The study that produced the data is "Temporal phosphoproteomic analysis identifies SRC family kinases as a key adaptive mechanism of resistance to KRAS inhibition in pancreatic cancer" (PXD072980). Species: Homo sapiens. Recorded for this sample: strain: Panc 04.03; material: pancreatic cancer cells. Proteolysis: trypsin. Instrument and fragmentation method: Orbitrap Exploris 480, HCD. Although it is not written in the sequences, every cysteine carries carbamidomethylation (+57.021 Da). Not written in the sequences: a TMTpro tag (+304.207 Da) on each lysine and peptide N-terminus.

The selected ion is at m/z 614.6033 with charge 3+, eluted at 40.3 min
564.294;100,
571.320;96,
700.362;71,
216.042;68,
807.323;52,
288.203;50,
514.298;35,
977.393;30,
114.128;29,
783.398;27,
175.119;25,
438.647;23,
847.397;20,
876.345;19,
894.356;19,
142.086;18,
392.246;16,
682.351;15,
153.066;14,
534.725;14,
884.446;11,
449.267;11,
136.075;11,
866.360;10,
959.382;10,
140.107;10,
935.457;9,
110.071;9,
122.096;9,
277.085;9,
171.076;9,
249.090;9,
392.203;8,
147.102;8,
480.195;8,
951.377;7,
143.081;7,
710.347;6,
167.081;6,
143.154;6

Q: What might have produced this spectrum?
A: SGDY(ph)STM(ox)EGPELR (prob. 99%)

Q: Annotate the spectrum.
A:
136.075 → Y immonium
175.119 → y1
216.042 → Y(ph) immonium
249.090 → int. TM(ox)
277.085 → int. M(ox)E
288.203 → y2
392.246 → b1
449.267 → b2
514.298 → y4
564.294 → b3
571.320 → y5
682.351 → y6-H2O
700.362 → y6
783.398 → y7-CH4SO
807.323 → b4
847.397 → y7
866.360 → a5
876.345 → b5-H2O
884.446 → y8-CH4SO
894.356 → b5
977.393 → b6-H2O

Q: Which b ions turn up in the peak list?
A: b1, b2, b3, b4 and b5.